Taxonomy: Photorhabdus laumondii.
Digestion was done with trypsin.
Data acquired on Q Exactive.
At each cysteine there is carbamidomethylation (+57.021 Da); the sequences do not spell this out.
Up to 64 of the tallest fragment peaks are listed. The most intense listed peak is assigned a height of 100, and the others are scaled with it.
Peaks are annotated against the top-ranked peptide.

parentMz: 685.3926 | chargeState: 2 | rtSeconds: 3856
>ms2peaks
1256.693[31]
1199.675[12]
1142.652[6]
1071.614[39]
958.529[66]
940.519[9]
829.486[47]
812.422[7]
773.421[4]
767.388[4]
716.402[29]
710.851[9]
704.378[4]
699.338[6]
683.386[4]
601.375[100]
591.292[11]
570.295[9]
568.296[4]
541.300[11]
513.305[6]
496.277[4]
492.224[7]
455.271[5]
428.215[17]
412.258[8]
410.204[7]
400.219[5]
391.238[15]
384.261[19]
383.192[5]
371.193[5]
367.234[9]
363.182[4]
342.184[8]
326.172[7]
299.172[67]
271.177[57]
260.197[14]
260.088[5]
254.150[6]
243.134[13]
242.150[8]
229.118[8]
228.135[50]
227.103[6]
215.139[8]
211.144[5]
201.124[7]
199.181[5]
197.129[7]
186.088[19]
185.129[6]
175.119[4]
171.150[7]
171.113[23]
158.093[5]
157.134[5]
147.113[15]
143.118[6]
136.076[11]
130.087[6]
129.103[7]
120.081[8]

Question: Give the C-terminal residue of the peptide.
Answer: Lysine (K)

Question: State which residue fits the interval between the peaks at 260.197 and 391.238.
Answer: Difference 131.041, in line with methionine (M) (residue mass 131.040).

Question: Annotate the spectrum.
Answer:
* 129.103 = y1-H2O
* 130.087 = y1-NH3
* 143.118 = a2
* 147.113 = y1
* 157.134 = int. AL-CO
* 171.113 = b2
* 185.129 = int. AL
* 186.088 = int. GGA
* 201.124 = int. ID-CO
* 211.144 = int. PL
* 215.139 = int. LE-CO
* 228.135 = b3
* 229.118 = int. ID
* 242.150 = int. GAL
* 243.134 = int. LE
* 260.197 = y2
* 271.177 = a4
* 299.172 = b4
* 326.172 = int. IDP
* 342.184 = int. PLM
* 371.193 = int. GALE
* 384.261 = a5
* 391.238 = y3
* 412.258 = b5
* 455.271 = int. PLML
* 513.305 = a6
* 541.300 = b6
* 601.375 = y5
* 716.402 = y6
* 829.486 = y7
* 940.519 = y8-H2O
* 958.529 = y8
* 1071.614 = y9
* 1142.652 = y10
* 1199.675 = y11
* 1256.693 = y12

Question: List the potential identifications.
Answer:
* IGGALEIDPLMLK (confident)
Likely co-fragmented peptide: VVPELTFSYDNSLVEGMR [z=3] - y1 175.119, y3 363.182, y4 492.224, y5 591.292, y6 704.378